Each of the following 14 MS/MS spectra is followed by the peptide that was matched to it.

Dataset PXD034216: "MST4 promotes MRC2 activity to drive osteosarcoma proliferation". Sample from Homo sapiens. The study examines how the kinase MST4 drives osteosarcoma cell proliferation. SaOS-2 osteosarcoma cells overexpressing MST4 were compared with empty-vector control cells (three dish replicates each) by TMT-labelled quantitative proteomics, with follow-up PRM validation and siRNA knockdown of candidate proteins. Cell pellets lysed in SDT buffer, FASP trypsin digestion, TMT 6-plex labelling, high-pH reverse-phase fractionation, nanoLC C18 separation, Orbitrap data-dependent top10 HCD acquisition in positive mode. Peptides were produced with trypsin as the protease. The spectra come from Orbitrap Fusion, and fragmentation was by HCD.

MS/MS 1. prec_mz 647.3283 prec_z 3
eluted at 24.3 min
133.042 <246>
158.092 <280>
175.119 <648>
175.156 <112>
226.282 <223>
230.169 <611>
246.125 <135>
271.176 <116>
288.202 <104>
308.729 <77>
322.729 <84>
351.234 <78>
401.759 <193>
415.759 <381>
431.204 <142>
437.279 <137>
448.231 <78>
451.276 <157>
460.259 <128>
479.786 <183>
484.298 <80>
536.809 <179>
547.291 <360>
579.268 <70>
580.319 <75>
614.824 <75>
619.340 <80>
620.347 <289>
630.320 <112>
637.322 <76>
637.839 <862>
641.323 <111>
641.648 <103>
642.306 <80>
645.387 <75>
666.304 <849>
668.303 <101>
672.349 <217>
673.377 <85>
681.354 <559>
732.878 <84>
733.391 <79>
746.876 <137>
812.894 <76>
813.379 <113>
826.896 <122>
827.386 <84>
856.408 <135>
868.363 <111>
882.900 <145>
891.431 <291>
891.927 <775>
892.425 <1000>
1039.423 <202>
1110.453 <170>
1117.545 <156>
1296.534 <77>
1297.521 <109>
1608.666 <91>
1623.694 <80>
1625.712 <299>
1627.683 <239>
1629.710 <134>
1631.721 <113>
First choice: (+229.16)-GK(+229.16)GEAGNSDSMC(+57.02)LR (99%)
PTMs: a TMT 6/10/11-plex tag on the N-terminus, a TMT 6/10/11-plex tag on K2 and carbamidomethylation on C12
Chemical formula: C72[13C]8H136N22[15N]2O27S2
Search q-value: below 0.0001
Precursor neutral mass: 1938.963 Da
Explained peaks: 133.042: immonium C(cam) | 158.092: y1-NH3 | 175.119: y1 | 230.169: whole tag | 271.176: y2-NH3 | 288.202: y2 | 322.729: b2^2 | 351.234: b3^2 | 415.759: b4^2 | 431.204: y3-NH3 | 448.231: y3 | 451.276: b5^2 | 479.786: b6^2 | 536.809: b7^2 | 579.268: y4 | 580.319: b8^2 | 637.839: b9^2 | 641.323: precursor-H2O^3 | 641.648: precursor-NH3^3 | 666.304: y5 | 672.349: b10-H2O^2 | 681.354: b10^2 | 746.876: b11^2 | 826.896: b12^2 | 827.386: y13^2 | 868.363: y7 | 1039.423: y9 | 1110.453: y10 | 1296.534: y12

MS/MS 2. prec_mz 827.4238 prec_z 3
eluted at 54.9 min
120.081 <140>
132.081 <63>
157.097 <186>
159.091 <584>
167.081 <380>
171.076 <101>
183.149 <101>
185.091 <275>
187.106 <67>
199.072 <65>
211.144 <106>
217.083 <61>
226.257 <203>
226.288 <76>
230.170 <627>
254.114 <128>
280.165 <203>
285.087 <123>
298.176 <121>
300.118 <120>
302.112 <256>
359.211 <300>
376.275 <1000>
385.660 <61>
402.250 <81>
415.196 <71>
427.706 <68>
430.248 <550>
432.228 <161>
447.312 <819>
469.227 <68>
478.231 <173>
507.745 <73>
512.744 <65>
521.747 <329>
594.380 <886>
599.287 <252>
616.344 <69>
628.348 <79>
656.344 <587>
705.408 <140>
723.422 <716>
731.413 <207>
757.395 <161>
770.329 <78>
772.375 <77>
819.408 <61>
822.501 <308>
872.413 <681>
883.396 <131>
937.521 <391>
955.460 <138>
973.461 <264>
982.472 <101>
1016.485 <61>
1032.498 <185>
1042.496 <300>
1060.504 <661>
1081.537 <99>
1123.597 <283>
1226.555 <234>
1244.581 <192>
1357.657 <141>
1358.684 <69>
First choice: (+229.16)-EAPETDTSPSLWDVEFAK(+229.16) (99%)
PTMs: a TMT 6/10/11-plex tag on the N-terminus and a TMT 6/10/11-plex tag on K18
Chemical formula: C106[13C]8H172N22[15N]2O37
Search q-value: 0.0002
Precursor neutral mass: 2479.250 Da
Explained peaks: 120.081: immonium F | 157.097: SP-CO internal | 159.091: immonium W | 167.081: SP-H2O internal | 185.091: SP internal | 199.072: TD-H2O internal | 217.083: TD internal | 230.170: whole tag | 280.165: PSL-H2O internal | 298.176: PSL internal | 302.112: WD internal | 359.211: b1 | 376.275: y1 | 402.250: a2 | 415.196: LWD internal | 430.248: b2 | 447.312: y2 | 594.380: y3 | 628.348: a4 | 656.344: b4 | 705.408: y4-H2O | 723.422: y4 | 757.395: b5 | 822.501: y5 | 872.413: b6 | 937.521: y6 | 955.460: b7-H2O | 973.461: b7 | 1032.498: a8 | 1042.496: b8-H2O | 1060.504: b8 | 1123.597: y7 | 1226.555: b10-H2O | 1244.581: b10 | 1357.657: b11

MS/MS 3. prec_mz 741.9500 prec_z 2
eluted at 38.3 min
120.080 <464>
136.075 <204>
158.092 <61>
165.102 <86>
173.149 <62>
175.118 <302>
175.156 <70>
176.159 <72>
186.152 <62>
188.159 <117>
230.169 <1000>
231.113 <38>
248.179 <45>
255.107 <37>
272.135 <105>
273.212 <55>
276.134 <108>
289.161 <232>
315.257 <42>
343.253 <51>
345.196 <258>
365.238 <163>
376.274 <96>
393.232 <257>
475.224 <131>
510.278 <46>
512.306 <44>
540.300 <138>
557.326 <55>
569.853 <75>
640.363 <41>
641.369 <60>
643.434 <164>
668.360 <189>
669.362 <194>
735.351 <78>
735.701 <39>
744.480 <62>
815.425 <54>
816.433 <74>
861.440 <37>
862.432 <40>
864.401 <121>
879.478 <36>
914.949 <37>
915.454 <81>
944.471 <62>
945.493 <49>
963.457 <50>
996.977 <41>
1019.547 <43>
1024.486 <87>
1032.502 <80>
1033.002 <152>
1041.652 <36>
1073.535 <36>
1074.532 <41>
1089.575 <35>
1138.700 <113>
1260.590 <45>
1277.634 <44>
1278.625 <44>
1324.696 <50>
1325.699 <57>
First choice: (+229.16)-DPPSITPAVK(+229.16) (90%)
PTMs: a TMT 6/10/11-plex tag on the N-terminus and a TMT 6/10/11-plex tag on K10
Chemical formula: C62[13C]8H117N13[15N]2O19
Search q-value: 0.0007
Precursor neutral mass: 1481.885 Da
Explained peaks: 230.169: whole tag | 345.196: b1 | 376.274: y1 | 569.853: y9^2 | 643.434: y4 | 744.480: y5 | 1041.652: y8 | 1138.700: y9

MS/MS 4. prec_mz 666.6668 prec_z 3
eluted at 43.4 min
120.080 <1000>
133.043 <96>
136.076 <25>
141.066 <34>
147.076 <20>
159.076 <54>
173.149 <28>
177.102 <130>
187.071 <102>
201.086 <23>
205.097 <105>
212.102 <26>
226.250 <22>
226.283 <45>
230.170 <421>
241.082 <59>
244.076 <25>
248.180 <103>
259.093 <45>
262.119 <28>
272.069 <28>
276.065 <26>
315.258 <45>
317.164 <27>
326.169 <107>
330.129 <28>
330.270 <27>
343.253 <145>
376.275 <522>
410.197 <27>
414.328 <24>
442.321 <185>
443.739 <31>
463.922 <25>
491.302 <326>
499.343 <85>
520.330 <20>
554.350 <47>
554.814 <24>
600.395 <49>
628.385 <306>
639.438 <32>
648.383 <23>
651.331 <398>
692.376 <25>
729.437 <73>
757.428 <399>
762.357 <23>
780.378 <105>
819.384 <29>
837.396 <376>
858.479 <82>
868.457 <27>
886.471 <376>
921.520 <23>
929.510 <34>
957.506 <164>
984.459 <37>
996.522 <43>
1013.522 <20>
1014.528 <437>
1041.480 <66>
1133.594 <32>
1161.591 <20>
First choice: (+229.16)-LVGEEEAGFGEC(+57.02)DK(+229.16) (99%)
PTMs: a TMT 6/10/11-plex tag on the N-terminus, carbamidomethylation on C12 and a TMT 6/10/11-plex tag on K14
Chemical formula: C80[13C]8H138N18[15N]2O30S
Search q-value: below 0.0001
Precursor neutral mass: 1996.979 Da
Explained peaks: 120.080: immonium F | 133.043: immonium C(cam) | 159.076: GE-CO internal | 177.102: GF-CO internal | 187.071: GE internal | 201.086: EA internal | 205.097: GF internal | 230.170: whole tag | 241.082: EE-H2O internal | 259.093: EE internal | 262.119: GFG internal | 276.065: C(+57.02)D internal | 315.258: a1 | 317.164: y3-H2O^2 | 326.169: y3^2 | 330.129: EEA internal | 343.253: b1 | 376.275: y1 | 410.197: y5-H2O^2 | 414.328: a2 | 442.321: b2 | 491.302: y2 | 499.343: b3 | 628.385: b4 | 651.331: y3 | 729.437: a5 | 757.428: b5 | 762.357: y4-H2O | 780.378: y4 | 819.384: y5-H2O | 837.396: y5 | 858.479: a6 | 868.457: b6-H2O | 886.471: b6 | 929.510: a7 | 957.506: b7 | 984.459: y6 | 996.522: b8-H2O | 1014.528: b8 | 1041.480: y7 | 1133.594: a9 | 1161.591: b9

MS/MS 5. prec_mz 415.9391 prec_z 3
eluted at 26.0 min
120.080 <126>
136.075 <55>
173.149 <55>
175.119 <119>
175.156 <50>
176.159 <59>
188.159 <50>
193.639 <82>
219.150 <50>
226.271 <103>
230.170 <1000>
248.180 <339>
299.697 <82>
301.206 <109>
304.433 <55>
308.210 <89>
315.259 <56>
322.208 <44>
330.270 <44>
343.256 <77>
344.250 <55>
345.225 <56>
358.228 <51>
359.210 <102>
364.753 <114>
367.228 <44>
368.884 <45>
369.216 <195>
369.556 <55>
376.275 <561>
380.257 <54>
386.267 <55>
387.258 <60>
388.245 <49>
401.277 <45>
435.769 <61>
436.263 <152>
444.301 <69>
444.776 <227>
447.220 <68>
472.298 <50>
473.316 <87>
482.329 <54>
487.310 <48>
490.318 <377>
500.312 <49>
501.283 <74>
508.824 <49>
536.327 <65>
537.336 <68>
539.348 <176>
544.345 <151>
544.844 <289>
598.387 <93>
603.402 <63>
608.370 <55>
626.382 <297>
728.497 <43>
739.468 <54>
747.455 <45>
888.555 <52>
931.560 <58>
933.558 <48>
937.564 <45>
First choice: (+229.16)-RLGSLNK(+229.16) (98%)
PTMs: a TMT 6/10/11-plex tag on the N-terminus and a TMT 6/10/11-plex tag on K7
Chemical formula: C49[13C]8H102N14[15N]2O14
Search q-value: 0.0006
Precursor neutral mass: 1244.795 Da
Explained peaks: 193.639: b1^2 | 230.170: whole tag | 322.208: b4^2 | 376.275: y1 | 386.267: b1 | 435.769: b6^2 | 482.329: b2-NH3 | 490.318: y2 | 539.348: b3-NH3 | 603.402: y3 | 626.382: b4-NH3 | 739.468: b5-NH3 | 747.455: y5

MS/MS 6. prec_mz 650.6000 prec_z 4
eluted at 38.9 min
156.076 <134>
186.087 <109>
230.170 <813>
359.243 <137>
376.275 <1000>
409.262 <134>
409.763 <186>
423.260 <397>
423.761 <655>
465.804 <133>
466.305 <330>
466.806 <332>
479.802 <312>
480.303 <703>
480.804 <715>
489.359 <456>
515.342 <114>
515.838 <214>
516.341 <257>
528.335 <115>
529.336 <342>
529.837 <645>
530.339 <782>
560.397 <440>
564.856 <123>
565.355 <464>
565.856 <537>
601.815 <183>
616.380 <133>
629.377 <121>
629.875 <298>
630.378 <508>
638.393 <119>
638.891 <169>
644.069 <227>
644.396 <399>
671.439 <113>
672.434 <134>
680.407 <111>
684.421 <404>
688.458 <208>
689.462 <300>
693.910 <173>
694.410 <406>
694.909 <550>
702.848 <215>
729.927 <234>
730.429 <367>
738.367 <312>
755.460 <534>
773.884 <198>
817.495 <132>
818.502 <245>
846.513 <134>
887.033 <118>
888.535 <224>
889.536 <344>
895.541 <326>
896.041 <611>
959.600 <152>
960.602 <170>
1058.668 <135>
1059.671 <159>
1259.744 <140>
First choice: (+229.16)-LQGVGALGQAASDNSGPEDAK(+229.16)R (90%)
PTMs: a TMT 6/10/11-plex tag on the N-terminus and a TMT 6/10/11-plex tag on K21
Chemical formula: C103[13C]8H185N31[15N]2O38
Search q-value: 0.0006
Precursor neutral mass: 2598.371 Da
Explained peaks: 230.170: whole tag | 528.335: b3 | 601.815: y9^2 | 684.421: b5 | 702.848: y11^2 | 738.367: y12^2 | 755.460: b6 | 773.884: y13^2

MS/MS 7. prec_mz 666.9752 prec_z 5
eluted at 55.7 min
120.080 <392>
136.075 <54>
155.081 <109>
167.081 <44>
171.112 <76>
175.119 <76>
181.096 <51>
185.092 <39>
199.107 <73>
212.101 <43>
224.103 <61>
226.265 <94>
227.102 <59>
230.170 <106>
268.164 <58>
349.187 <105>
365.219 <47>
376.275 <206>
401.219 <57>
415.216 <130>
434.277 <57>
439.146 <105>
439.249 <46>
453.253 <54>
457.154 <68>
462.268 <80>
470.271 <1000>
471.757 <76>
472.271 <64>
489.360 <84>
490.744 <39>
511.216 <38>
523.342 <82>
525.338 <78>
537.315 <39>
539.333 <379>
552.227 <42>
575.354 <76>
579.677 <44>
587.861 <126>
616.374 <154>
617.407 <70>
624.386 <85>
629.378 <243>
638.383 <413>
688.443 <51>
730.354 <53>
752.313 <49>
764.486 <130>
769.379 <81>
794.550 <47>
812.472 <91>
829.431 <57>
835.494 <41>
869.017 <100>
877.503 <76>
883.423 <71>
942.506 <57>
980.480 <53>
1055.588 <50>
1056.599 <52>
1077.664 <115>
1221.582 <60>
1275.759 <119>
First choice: (+229.16)-VRPVLPGEPTPPPGLLLFPSGPGGPSDPPTR (90%)
PTMs: a TMT 6/10/11-plex tag on the N-terminus
Chemical formula: C151[13C]4H245N38[15N]O42
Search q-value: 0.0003
Precursor neutral mass: 3329.840 Da
Explained peaks: 120.080: immonium F | 155.081: PG internal | 167.081: PS-H2O internal | 171.112: GL internal | 175.119: y1 | 181.096: PT-H2O internal | 185.092: PS internal | 199.107: PT internal | 212.101: GPG internal | 227.102: EP internal | 230.170: whole tag | 268.164: LPG internal | 349.187: PPPG internal | 365.219: PPGL internal | 462.268: PPPGL internal | 470.271: y4 | 490.744: y10^2 | 511.216: PGGPSD internal | 539.333: b8^2 | 575.354: PPPGLL internal | 587.861: b9^2 | 629.378: b10-H2O^2 | 638.383: b10^2 | 769.379: y7 | 794.550: b5 | 812.472: b14^2 | 869.017: b15^2 | 883.423: y9 | 980.480: y10 | 1077.664: b8 | 1221.582: y13 | 1275.759: b10

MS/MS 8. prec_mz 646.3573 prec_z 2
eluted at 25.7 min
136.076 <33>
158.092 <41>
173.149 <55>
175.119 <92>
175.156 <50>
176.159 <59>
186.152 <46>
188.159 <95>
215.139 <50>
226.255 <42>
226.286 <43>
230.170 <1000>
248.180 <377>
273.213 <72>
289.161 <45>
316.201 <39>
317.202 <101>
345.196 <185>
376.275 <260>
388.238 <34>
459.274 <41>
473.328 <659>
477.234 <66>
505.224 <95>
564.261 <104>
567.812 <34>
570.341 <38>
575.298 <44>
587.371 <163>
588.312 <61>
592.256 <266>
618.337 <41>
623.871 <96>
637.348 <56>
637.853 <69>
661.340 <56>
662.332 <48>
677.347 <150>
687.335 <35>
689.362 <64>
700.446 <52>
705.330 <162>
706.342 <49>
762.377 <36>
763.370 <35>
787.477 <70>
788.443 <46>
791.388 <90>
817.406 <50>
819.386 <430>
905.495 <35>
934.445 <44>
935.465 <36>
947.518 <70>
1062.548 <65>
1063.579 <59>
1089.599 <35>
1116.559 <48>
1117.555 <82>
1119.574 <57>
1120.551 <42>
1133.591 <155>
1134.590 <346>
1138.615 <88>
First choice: (+229.16)-DC(+57.02)SINPK(+229.16) (99%)
PTMs: a TMT 6/10/11-plex tag on the N-terminus, carbamidomethylation on C2 and a TMT 6/10/11-plex tag on K7
Chemical formula: C49[13C]8H96N12[15N]2O17S
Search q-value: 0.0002
Precursor neutral mass: 1290.700 Da
Explained peaks: 230.170: whole tag | 317.202: a1 | 345.196: b1 | 376.275: y1 | 473.328: y2 | 477.234: a2 | 505.224: b2 | 564.261: a3 | 570.341: y3-NH3 | 587.371: y3 | 592.256: b3 | 637.348: precursor-H2O^2 | 637.853: precursor-NH3^2 | 677.347: a4 | 687.335: b4-H2O | 700.446: y4 | 705.330: b4 | 787.477: y5 | 791.388: a5 | 819.386: b5 | 947.518: y6

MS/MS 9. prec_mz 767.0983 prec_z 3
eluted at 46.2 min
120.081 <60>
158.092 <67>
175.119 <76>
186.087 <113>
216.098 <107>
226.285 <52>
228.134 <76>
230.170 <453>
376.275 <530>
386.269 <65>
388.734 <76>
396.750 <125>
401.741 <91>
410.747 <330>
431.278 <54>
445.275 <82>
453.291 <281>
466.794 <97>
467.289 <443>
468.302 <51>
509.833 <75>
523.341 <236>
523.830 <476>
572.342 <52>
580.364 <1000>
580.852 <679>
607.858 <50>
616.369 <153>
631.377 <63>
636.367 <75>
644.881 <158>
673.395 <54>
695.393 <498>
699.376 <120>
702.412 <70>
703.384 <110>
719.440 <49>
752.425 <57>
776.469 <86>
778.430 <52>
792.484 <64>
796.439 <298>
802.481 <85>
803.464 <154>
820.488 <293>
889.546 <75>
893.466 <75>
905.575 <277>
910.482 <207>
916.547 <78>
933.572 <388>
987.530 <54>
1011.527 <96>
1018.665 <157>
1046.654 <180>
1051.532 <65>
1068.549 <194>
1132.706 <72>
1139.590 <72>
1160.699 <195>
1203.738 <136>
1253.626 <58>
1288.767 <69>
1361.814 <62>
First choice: (+229.16)-RVYATILNAGTNTDGFK(+229.16) (99%)
PTMs: a TMT 6/10/11-plex tag on the N-terminus and a TMT 6/10/11-plex tag on K17
Chemical formula: C97[13C]8H169N25[15N]2O30
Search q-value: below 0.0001
Precursor neutral mass: 2298.273 Da
Explained peaks: 120.081: immonium F | 158.092: NA-CO internal | 186.087: NA internal | 216.098: TN internal | 228.134: LN internal | 230.170: whole tag | 376.275: y1 | 386.269: b1 | 401.741: b5-H2O^2 | 410.747: b5^2 | 467.289: b6^2 | 523.341: y2 | 523.830: b7^2 | 572.342: b8-NH3^2 | 580.364: y3 | 580.852: b8^2 | 607.858: b9-NH3^2 | 616.369: b9^2 | 631.377: b3-NH3 | 636.367: b10-NH3^2 | 644.881: b10^2 | 695.393: y4 | 702.412: b4-NH3 | 719.440: b4 | 752.425: b12^2 | 778.430: y5-H2O | 796.439: y5 | 802.481: b5-H2O | 803.464: b5-NH3 | 820.488: b5 | 893.466: y6-NH3 | 905.575: a6 | 910.482: y6 | 916.547: b6-NH3 | 933.572: b6 | 1011.527: y7 | 1018.665: a7 | 1046.654: b7 | 1051.532: y8-NH3 | 1068.549: y8 | 1132.706: a8 | 1139.590: y9 | 1160.699: b8 | 1253.626: y10 | 1288.767: b10

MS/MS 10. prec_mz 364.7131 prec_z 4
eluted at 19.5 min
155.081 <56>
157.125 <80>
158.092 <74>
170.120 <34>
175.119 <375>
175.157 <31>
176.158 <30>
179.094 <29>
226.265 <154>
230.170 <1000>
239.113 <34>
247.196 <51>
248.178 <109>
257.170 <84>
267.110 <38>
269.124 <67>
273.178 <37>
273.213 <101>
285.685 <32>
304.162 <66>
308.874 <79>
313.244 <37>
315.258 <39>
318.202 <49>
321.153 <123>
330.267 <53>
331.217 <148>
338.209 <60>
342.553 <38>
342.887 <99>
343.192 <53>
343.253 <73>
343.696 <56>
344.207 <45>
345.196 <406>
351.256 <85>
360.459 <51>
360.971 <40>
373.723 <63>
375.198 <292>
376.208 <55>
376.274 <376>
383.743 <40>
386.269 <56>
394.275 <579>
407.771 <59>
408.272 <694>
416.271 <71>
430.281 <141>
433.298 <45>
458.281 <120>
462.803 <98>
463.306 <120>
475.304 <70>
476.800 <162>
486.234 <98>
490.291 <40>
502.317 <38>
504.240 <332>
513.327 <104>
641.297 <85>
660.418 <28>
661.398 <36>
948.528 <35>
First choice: (+229.16)-DLK(+229.16)HEAER (99%)
PTMs: a TMT 6/10/11-plex tag on the N-terminus and a TMT 6/10/11-plex tag on K3
Chemical formula: C57[13C]8H108N16[15N]2O19
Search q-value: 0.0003
Precursor neutral mass: 1454.823 Da
Explained peaks: 158.092: y1-NH3 | 175.119: y1 | 230.170: whole tag | 304.162: y2 | 318.202: b4^3 | 321.153: y5^2 | 345.196: b1 | 360.459: precursor-NH3^4 | 375.198: y3 | 408.272: b3^2 | 430.281: a2 | 458.281: b2 | 476.800: b4^2 | 486.234: y4-H2O | 504.240: y4 | 641.297: y5

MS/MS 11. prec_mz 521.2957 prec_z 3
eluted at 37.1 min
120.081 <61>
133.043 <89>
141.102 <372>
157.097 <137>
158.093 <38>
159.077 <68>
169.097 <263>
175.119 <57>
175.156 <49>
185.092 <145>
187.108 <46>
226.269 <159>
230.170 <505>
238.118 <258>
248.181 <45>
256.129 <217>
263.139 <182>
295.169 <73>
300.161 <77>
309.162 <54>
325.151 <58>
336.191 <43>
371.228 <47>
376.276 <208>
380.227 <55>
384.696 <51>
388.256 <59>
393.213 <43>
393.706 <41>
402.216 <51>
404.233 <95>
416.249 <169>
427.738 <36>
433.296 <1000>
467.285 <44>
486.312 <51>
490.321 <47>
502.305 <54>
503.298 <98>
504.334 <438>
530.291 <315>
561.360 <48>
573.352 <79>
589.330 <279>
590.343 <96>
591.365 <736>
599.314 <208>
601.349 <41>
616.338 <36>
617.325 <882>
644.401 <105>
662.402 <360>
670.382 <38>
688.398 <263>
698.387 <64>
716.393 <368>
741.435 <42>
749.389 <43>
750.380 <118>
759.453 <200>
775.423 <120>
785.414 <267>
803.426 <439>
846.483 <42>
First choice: (+229.16)-WNSVSPASAGK(+229.16) (99%)
PTMs: a TMT 6/10/11-plex tag on the N-terminus and a TMT 6/10/11-plex tag on K11
Chemical formula: C64[13C]8H114N16[15N]2O20
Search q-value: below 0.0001
Precursor neutral mass: 1560.865 Da
Explained peaks: 141.102: PA-CO internal | 157.097: SP-CO internal | 159.077: AS internal | 169.097: PA internal | 185.092: SP internal | 187.108: SV internal | 230.170: whole tag | 238.118: SPA-H2O internal | 256.129: SPA internal | 371.228: y6-H2O^2 | 376.276: y1 | 380.227: y6^2 | 388.256: a1 | 416.249: b1 | 433.296: y2 | 504.334: y3 | 530.291: b2 | 573.352: y4-H2O | 589.330: a3 | 591.365: y4 | 599.314: b3-H2O | 617.325: b3 | 662.402: y5 | 688.398: a4 | 698.387: b4-H2O | 716.393: b4 | 741.435: y6-H2O | 759.453: y6 | 785.414: b5-H2O | 803.426: b5 | 846.483: y7

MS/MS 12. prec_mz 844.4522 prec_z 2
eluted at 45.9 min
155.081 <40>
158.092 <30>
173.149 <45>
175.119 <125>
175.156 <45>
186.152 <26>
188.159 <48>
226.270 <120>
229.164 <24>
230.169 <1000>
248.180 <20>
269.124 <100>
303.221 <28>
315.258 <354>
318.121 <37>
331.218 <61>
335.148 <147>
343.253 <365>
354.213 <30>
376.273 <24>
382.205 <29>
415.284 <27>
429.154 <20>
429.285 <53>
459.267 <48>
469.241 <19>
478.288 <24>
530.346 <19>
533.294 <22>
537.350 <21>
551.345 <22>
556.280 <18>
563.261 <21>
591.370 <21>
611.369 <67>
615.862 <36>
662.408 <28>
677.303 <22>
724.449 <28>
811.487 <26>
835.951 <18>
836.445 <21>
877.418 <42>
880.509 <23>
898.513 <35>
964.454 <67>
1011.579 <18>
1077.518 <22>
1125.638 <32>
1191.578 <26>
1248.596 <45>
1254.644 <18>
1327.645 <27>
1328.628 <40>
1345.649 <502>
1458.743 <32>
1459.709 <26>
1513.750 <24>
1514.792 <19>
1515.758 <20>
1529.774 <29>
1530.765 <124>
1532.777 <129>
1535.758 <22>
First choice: (+229.16)-LPGNISSLNVEC(+57.02)R (99%)
PTMs: a TMT 6/10/11-plex tag on the N-terminus and carbamidomethylation on C12
Chemical formula: C68[13C]4H123N20[15N]O23S
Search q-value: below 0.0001
Precursor neutral mass: 1686.890 Da
Explained peaks: 155.081: PG internal | 158.092: y1-NH3 | 175.119: y1 | 230.169: whole tag | 269.124: PGN internal | 315.258: a1 | 318.121: y2-NH3 | 335.148: y2 | 343.253: b1 | 382.205: PGNI internal | 469.241: PGNIS internal | 563.261: y4 | 611.369: b4 | 677.303: y5 | 724.449: b5 | 811.487: b6 | 877.418: y7 | 880.509: b7-H2O | 898.513: b7 | 964.454: y8 | 1077.518: y9 | 1125.638: b9 | 1191.578: y10 | 1248.596: y11 | 1327.645: y12-H2O | 1328.628: y12-NH3 | 1345.649: y12

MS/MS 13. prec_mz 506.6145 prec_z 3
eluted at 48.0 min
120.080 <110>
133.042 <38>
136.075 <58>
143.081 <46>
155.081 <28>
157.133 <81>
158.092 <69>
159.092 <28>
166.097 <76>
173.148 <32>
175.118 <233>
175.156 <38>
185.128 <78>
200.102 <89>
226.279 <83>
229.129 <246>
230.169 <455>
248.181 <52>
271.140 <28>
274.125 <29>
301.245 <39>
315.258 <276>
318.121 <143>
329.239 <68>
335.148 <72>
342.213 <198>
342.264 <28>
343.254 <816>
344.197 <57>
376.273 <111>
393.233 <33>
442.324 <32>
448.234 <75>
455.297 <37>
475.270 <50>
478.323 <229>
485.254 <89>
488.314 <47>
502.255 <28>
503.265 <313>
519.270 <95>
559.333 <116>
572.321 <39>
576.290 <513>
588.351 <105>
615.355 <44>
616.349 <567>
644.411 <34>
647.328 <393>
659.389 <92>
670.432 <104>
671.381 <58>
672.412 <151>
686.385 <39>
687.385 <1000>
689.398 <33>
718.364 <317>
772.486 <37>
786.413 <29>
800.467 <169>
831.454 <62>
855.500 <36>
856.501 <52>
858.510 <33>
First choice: (+229.16)-DGTLALAAGALC(+57.02)R (99%)
PTMs: a TMT 6/10/11-plex tag on the N-terminus and carbamidomethylation on C12
Chemical formula: C61[13C]4H113N18[15N]O20S
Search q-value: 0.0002
Precursor neutral mass: 1516.822 Da
Explained peaks: 133.042: immonium C(cam) | 143.081: AA internal | 157.133: LA-CO internal | 158.092: y1-NH3 | 175.118: y1 | 185.128: LA internal | 200.102: AAG internal | 230.169: whole tag | 271.140: AAGA internal | 318.121: y2-NH3 | 335.148: y2 | 448.234: y3 | 475.270: a3 | 485.254: b3-H2O | 503.265: b3 | 519.270: y4 | 576.290: y5 | 588.351: a4 | 616.349: b4 | 647.328: y6 | 659.389: a5 | 687.385: b5 | 718.364: y7 | 800.467: b6 | 831.454: y8

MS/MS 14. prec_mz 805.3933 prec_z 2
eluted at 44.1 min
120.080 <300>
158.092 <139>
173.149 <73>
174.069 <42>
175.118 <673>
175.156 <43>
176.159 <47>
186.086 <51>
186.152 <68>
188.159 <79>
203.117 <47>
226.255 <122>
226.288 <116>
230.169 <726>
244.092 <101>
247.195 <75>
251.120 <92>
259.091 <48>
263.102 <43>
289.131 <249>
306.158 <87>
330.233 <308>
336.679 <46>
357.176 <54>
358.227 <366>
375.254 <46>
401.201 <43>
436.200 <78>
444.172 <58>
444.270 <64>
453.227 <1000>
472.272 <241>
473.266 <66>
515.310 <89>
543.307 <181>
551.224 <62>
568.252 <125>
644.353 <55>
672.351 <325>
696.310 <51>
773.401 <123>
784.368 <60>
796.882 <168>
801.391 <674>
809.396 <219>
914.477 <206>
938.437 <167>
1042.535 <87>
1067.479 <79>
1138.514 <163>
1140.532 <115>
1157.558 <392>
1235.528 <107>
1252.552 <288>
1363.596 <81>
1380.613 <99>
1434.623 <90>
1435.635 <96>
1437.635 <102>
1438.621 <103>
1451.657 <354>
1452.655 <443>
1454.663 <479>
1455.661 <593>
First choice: (+229.16)-QNAEELQDFMR (99%)
PTMs: a TMT 6/10/11-plex tag on the N-terminus
Chemical formula: C65[13C]4H109N18[15N]O23S
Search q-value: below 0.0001
Precursor neutral mass: 1608.772 Da
Explained peaks: 120.080: immonium F | 158.092: y1-NH3 | 175.118: y1 | 186.086: NA internal | 230.169: whole tag | 244.092: QD internal | 259.091: EE internal | 263.102: DF internal | 289.131: y2-NH3 | 306.158: y2 | 330.233: a1 | 357.176: LQD internal | 358.227: b1 | 436.200: y3-NH3 | 444.172: NAEE internal | 453.227: y3 | 472.272: b2 | 515.310: a3 | 543.307: b3 | 551.224: y4-NH3 | 568.252: y4 | 644.353: a4 | 672.351: b4 | 696.310: y5 | 773.401: a5 | 784.368: b5-NH3 | 796.882: precursor-NH3^2 | 801.391: b5 | 809.396: y6 | 914.477: b6 | 938.437: y7 | 1042.535: b7 | 1067.479: y8 | 1138.514: y9 | 1140.532: b8-NH3 | 1157.558: b8 | 1235.528: y10-NH3 | 1252.552: y10